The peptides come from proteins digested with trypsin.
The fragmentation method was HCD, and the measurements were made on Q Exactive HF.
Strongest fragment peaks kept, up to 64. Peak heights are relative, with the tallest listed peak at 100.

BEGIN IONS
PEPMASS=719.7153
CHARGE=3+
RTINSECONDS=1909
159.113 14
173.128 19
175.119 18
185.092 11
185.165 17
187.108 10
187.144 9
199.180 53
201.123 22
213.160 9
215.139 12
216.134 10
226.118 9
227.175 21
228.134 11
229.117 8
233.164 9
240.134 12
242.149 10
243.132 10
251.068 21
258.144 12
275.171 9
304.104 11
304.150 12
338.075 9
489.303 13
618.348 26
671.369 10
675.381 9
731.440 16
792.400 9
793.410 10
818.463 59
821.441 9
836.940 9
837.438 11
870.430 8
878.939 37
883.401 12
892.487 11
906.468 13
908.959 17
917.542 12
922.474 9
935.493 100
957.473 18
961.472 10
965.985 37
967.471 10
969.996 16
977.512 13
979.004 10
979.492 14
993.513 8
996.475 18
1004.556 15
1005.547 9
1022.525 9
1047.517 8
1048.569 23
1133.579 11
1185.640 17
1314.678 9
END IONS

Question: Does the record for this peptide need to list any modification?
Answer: No reportable modification.

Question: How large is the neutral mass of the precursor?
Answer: 2156.124 Da = 3 × (m/z − 1.00728).

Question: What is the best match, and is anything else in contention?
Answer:
#1 ILNGSSTGLEHLPYTAVTQR, probability 99%

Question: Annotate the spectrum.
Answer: y1 = 175.119; a2 = 199.180; b2 = 227.175; y6 = 675.381; b15^2 = 792.400; y14^2 = 793.410; y15^2 = 836.940; y15^2 iso1 = 837.438; y17^2 = 908.959; y8 = 935.493; y18-NH3^2 = 957.473; y18^2 = 965.985; y19^2 = 1022.525; y9 = 1048.569; y10 = 1185.640; y11 = 1314.678